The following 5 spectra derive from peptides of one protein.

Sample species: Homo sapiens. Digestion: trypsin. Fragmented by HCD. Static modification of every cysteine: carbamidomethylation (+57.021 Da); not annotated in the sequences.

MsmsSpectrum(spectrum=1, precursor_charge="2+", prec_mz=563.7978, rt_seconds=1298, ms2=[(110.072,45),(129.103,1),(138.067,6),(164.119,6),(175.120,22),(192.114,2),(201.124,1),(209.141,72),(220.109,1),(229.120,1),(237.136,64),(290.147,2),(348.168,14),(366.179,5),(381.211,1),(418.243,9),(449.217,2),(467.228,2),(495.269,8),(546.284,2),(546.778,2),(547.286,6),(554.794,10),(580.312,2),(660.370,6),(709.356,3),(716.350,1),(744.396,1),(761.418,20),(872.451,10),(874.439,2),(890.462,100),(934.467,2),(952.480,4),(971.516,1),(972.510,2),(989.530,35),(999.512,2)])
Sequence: HVETLEKDR
Chance of being right: 0.99
Peak assignments: 110.072 [H immonium] | 175.120 [y1] | 201.124 [int(VE-CO)] | 209.141 [a2] | 229.120 [int(VE)] | 237.136 [b2] | 290.147 [y2] | 348.168 [b3-H2O] | 366.179 [b3] | 381.211 [y6²⁺] | 418.243 [y3] | 449.217 [b4-H2O] | 467.228 [b4] | 495.269 [y8²⁺] | 547.286 [y4] | 554.794 [prec-H2O²⁺] | 580.312 [b5] | 660.370 [y5] | 709.356 [b6] | 744.396 [y6-NH3] | 761.418 [y6] | 872.451 [y7-H2O] | 890.462 [y7] | 934.467 [b8-H2O] | 952.480 [b8] | 971.516 [y8-H2O] | 972.510 [y8-NH3] | 989.530 [y8]

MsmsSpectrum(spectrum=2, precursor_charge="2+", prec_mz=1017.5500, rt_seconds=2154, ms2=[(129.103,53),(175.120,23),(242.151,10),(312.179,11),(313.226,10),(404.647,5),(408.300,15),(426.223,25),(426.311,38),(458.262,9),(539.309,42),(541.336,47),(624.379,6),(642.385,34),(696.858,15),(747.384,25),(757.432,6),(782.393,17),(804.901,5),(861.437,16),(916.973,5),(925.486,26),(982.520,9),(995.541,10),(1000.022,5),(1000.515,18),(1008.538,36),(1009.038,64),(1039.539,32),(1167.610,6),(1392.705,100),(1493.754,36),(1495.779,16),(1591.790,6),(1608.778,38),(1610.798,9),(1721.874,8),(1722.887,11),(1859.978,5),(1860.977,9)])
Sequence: ALKIDTPQQGSIQDINHR
Chance of being right: 0.99
Peak assignments: 175.120 [y1] | 242.151 [int(IQ)] | 312.179 [y2] | 313.226 [b3] | 408.300 [b4-H2O] | 426.223 [y3] | 426.311 [b4] | 458.262 [int(KIDT)] | 539.309 [y4] | 541.336 [b5] | 624.379 [b6-H2O] | 642.385 [b6] | 696.858 [y12²⁺] | 747.384 [y13²⁺] | 782.393 [y6] | 804.901 [y14²⁺] | 861.437 [y15²⁺] | 916.973 [y16-NH3²⁺] | 925.486 [y16²⁺] | 982.520 [y8] | 1008.538 [prec-H2O²⁺] | 1009.038 [prec-NH3²⁺] | 1039.539 [y9] | 1167.610 [y10] | 1392.705 [y12] | 1493.754 [y13] | 1495.779 [b14] | 1608.778 [y14] | 1721.874 [y15] | 1722.887 [b16] | 1859.978 [b17] | 1860.977 [b17+i]

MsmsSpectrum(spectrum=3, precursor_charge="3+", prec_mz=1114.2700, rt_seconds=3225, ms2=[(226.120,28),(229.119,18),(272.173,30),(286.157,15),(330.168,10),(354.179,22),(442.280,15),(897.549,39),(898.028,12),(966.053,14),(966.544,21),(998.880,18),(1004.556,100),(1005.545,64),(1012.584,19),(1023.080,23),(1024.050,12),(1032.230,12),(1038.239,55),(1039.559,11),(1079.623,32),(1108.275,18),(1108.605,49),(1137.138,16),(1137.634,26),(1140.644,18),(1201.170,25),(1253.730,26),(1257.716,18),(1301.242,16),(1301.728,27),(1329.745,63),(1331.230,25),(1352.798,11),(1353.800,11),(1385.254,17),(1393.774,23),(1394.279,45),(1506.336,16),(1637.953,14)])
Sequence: IDTPQQGSIQDINHRVWVLQDQTLIAVPR
Chance of being right: 0.99
Peak assignments: 226.120 [int(PQ)] | 229.119 [b2] | 272.173 [y2] | 286.157 [int(VW)] | 330.168 [b3] | 354.179 [int(PQQ)] | 442.280 [y4] | 897.549 [y8] | 966.053 [y16²⁺] | 1004.556 [y26³⁺] | 1012.584 [y9] | 1023.080 [y17²⁺] | 1038.239 [y27³⁺] | 1079.623 [y18²⁺] | 1108.275 [prec-H2O³⁺] | 1108.605 [prec-NH3³⁺] | 1137.138 [y19²⁺] | 1137.634 [y19²⁺+i] | 1140.644 [y10] | 1201.170 [y20²⁺] | 1253.730 [y11] | 1257.716 [y21²⁺] | 1301.242 [y22²⁺] | 1329.745 [y23²⁺] | 1352.798 [y12] | 1353.800 [y12+i] | 1385.254 [y24-NH3²⁺] | 1393.774 [y24²⁺] | 1394.279 [y24²⁺+i] | 1506.336 [y26²⁺] | 1637.953 [y14]

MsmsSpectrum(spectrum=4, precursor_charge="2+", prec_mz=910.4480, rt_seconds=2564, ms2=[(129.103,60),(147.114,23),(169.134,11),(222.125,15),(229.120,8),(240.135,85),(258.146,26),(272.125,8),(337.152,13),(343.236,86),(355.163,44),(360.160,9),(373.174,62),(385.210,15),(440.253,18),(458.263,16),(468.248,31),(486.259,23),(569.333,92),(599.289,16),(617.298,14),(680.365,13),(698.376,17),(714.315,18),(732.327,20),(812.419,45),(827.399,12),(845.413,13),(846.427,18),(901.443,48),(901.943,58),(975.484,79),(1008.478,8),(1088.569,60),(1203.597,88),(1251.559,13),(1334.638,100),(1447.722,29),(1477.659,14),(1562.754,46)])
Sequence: EKDIMDLYNQ(deam)PEPVK
Chance of being right: 0.90
Other contenders: EKDIMDLYN(deam)QPEPVK (0.05)
Peak assignments, assuming the first: 129.103 [y1-H2O] | 147.114 [y1] | 229.120 [int(DI)] | 240.135 [b2-H2O] | 258.146 [b2] | 343.236 [y3] | 355.163 [b3-H2O] | 360.160 [int(DIM)] | 373.174 [b3] | 458.263 [a4] | 468.248 [b4-H2O] | 486.259 [b4] | 569.333 [y5] | 599.289 [b5-H2O] | 617.298 [b5] | 680.365 [y6-H2O] | 698.376 [y6] | 714.315 [b6-H2O] | 732.327 [b6] | 812.419 [y7] | 827.399 [b7-H2O] | 845.413 [b7] | 901.443 [prec-H2O²⁺] | 901.943 [prec-H2O²⁺+i] | 975.484 [y8] | 1008.478 [b8] | 1088.569 [y9] | 1203.597 [y10] | 1251.559 [b10] | 1334.638 [y11] | 1447.722 [y12] | 1477.659 [b12] | 1562.754 [y13]

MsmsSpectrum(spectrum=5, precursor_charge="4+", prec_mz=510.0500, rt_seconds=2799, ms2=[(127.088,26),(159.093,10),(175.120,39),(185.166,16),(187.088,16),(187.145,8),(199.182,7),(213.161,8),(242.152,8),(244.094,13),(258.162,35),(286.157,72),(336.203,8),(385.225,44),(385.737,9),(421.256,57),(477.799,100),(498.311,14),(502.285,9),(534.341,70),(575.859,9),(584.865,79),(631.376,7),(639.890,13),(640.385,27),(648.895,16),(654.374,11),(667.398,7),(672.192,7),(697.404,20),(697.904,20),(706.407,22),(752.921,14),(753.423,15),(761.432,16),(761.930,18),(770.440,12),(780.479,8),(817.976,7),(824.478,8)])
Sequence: VWVLQDQTLIAVPRKDR
Chance of being right: 0.99
Peak assignments: 159.093 [W immonium] | 175.120 [y1] | 185.166 [int(VL-CO)] | 213.161 [int(VL)] | 242.152 [int(LQ)] | 244.094 [int(QD)] | 258.162 [a2] | 286.157 [b2] | 336.203 [y5²⁺] | 385.225 [b3] | 385.737 [y6²⁺] | 421.256 [y7²⁺] | 477.799 [y8²⁺] | 498.311 [b4] | 534.341 [y9²⁺] | 575.859 [y10-H2O²⁺] | 584.865 [y10²⁺] | 639.890 [y11-H2O²⁺] | 640.385 [y11-NH3²⁺] | 648.895 [y11²⁺] | 654.374 [y5-NH3] | 697.404 [y12-H2O²⁺] | 697.904 [y12-H2O²⁺+i] | 706.407 [y12²⁺] | 761.432 [y13-H2O²⁺] | 761.930 [y13-NH3²⁺] | 770.440 [y13²⁺] | 817.976 [y14-H2O²⁺] | 824.478 [y7-NH3]

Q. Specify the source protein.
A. Interleukin-36 alpha (IL36A, Q9UHA7).

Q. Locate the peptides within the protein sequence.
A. ALKIDTPQQGSIQDINHR (4-21), IDTPQQGSIQDINHRVWVLQDQTLIAVPR (7-35), VWVLQDQTLIAVPRKDR (22-38), HVETLEKDR (51-59), EKDIMDLYNQPEPVK (89-103).

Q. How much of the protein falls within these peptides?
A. Sequence coverage: 59/158 residues, 37%.